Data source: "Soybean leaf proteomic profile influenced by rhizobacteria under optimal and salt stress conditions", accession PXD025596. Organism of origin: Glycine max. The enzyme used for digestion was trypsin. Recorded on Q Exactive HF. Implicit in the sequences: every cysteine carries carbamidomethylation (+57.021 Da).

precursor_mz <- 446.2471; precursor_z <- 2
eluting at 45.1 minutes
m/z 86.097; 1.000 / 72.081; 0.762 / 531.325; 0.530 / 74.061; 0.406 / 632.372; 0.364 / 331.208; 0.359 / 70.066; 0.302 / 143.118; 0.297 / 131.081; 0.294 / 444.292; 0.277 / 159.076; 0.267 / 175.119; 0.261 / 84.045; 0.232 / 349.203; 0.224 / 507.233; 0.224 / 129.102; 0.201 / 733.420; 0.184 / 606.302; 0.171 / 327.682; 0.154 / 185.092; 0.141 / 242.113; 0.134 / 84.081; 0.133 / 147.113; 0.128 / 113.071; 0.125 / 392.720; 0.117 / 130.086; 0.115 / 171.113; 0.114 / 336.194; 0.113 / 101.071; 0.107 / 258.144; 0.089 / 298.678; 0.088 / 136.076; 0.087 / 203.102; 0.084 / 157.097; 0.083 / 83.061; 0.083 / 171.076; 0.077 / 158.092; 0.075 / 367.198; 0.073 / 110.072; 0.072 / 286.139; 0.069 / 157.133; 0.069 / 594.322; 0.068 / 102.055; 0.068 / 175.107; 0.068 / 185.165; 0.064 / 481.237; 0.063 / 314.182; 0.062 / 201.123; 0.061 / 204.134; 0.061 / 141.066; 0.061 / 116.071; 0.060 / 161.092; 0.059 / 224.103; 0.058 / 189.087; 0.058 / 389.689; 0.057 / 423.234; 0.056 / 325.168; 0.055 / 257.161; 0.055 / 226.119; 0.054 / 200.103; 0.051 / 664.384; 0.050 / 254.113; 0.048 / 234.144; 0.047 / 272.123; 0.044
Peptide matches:
1. ASTTSLGVR (99%)
Formula: C36H66N12O14
Error: -2.8 ppm
Bonds covered: 6 of 8
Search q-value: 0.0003
Observed mass: 890.480 Da
Ions assigned:
ion	m/z
y1+	175.119
y3+	331.208
y4+	444.292
y5+	531.325
y6+	632.372
y7+	733.420
b2+	159.076
y1-NH3+	158.092
y2-NH3+	257.161
y3-NH3+	314.182
b2-H2O+	141.066
b3-H2O+	242.113
a2+	131.081
int(GV-CO)	129.102
int(LG-CO)	143.118
int(GV)	157.097
int(ST-CO)	161.092
int(ST-H2O)	171.076
int(LG)	171.113
int(TT-CO)	175.107
int(TT-H2O)	185.092
int(ST)	189.087
int(SL)	201.123
int(TT)	203.102
int(SLG)	258.144
imm. V	72.081
imm. T	74.061
imm. L/I	86.097